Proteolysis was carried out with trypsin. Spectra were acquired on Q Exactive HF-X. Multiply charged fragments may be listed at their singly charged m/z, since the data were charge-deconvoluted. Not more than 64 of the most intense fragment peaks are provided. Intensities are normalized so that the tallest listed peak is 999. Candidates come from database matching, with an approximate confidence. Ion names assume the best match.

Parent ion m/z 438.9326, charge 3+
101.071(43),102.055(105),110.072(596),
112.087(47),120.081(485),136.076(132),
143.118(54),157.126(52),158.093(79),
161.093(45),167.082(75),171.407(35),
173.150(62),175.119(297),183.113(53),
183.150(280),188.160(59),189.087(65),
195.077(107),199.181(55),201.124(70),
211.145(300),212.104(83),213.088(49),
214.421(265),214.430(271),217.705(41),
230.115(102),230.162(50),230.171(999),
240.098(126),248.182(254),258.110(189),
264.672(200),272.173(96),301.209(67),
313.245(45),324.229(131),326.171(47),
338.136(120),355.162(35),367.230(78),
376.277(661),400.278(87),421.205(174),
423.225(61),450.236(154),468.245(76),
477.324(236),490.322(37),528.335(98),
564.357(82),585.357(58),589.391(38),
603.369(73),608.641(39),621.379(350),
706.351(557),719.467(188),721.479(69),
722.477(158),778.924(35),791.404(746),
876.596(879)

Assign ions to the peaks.
* 230.171 = whole tag
* 376.277 = y1
* 621.379 = y4
* 477.324 = y2
* 258.110 = b2
* 450.236 = b4-H2O
* 324.229 = internal-PLL
* 240.098 = b2-H2O
* 338.136 = b3-NH3
* 102.055 = imm E
* 230.115 = a2
* 564.357 = y3
* 468.245 = b4
* 603.369 = y4-H2O
* 585.357 = y9-NH3^2
* 230.162 = y2-H2O^2
* 101.071 = a1
* 355.162 = b3

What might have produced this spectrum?
QEPLLIGSTK[TMT6plex]
Probability correct: 0.99
Not ruled out: none found

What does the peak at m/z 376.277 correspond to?
At m/z 376.277 the ion is y1, which denotes the last residue (K), charge 1+.

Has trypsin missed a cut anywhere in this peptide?
No site was missed.

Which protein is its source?
Fatty acid synthase (FASN, P49327), residues 317 to 326.

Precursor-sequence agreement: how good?
Theoretical m/z = 438.9325, thus error = +0.2 ppm.